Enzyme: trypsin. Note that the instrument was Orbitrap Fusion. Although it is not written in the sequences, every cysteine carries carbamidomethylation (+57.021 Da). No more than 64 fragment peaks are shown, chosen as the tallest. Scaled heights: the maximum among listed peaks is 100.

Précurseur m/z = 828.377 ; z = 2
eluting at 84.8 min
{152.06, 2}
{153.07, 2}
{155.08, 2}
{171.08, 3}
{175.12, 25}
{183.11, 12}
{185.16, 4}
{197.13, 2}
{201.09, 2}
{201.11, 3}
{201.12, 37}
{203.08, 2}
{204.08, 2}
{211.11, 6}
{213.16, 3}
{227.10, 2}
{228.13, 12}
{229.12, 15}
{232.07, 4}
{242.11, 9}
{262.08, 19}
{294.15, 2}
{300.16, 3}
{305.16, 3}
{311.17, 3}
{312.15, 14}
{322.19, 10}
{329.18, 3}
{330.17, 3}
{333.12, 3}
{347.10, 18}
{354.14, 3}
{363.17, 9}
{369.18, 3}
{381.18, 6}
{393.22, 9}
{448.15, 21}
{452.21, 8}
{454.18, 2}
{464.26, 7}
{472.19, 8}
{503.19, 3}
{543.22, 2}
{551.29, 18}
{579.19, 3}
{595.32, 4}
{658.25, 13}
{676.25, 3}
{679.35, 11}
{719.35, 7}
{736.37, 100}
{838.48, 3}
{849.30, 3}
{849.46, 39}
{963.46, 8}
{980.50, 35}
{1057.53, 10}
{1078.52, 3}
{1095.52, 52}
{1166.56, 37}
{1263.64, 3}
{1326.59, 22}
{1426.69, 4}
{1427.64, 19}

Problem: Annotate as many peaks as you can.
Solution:
175.12	y1
201.12	a2
204.08	int(CA-CO)
211.11	b2-H2O
229.12	b2
232.07	int(CA)
262.08	int(TC)
305.16	y2-NH3
312.15	b3-H2O
322.19	y2
330.17	b3
333.12	int(TCA)
347.10	int(CAD)
393.22	y3
448.15	int(TCAD)
464.26	y4
472.19	b4-H2O
543.22	b5-H2O
551.29	y5
658.25	b6-H2O
676.25	b6
679.35	y6
719.35	y7-NH3
736.37	y7
849.46	y8
980.50	y9
1095.52	y10
1166.56	y11
1326.59	y12
1427.64	y13

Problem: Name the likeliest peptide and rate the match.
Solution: {"EVTCADMIGQSAAFR": "99%"}

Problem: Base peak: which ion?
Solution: The signal at m/z 736.37 corresponds to y7, namely the last 7 residues (GQSAAFR), charge 1+.

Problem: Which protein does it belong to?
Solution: Nif-specific regulatory protein (ntrX, Q5LRP0, Ruegeria pomeroyi), residues 135 to 149.

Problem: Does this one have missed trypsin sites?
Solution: No site was missed.